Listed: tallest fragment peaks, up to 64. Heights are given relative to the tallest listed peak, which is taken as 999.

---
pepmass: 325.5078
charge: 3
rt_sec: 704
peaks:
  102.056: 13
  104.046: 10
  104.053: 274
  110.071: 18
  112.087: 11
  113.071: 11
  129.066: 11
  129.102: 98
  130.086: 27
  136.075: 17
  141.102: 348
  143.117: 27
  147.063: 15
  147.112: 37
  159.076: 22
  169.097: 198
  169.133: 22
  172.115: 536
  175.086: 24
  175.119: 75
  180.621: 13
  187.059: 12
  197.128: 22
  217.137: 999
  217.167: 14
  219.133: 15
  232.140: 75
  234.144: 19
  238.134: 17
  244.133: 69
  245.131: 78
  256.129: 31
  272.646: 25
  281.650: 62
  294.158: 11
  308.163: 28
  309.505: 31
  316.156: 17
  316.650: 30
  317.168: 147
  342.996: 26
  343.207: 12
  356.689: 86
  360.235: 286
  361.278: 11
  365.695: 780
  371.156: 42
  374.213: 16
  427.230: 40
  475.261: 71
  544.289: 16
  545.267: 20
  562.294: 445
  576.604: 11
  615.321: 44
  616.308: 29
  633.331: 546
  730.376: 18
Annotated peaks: a2+ 217.14, y7++ 365.70, y6+ 633.33, y5+ 562.29, int PA-CO 141.10, y3+ 360.24, imm. M 104.05, int PA 169.10, y6++ 317.17, y7-H2O++ 356.69, b2+ 245.13, y1+ 175.12, y2+ 232.14, y4+ 475.26, y7+++ 244.13, y5++ 281.65, y6-H2O+ 615.32, int PASD 371.16, int PAS 256.13, y6-NH3+ 616.31, y6-H2O++ 308.16, y5-H2O++ 272.65, int AS 159.08, y5-NH3+ 545.27, y7+ 730.38, y4++ 238.13, y3++ 180.62, y3-NH3+ 343.21, imm. R-NH3 112.09
Best candidate: MIPASDKGR (0.99)
Modifications: none
Chemical formula: C40H71N13O13S
Precursor mass error: +0.1 ppm
Cleavages seen: 7 of 8
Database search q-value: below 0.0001
Source protein: Tr-type G domain-containing protein (AXG93_1040s1360, A0A176VGF7)
Position in protein: 383-391
Observed mass: 973.502 Da
Order not fixed by the main ion series: M1-I2

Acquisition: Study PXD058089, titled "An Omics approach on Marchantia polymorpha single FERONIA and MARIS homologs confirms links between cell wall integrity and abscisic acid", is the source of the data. The biological material was derived from Marchantia polymorpha. Sample conditions: run type: fraction series; material: thallus with rhizoids; pooled conditions: Tak-1, Tak-2, Mpfer-1, Mpmri-1; extract: strong cation exchange fractionation; fraction: SCX fraction 8. Digestion: trypsin. Instrument used: Q Exactive Plus. Fragmentation used: HCD.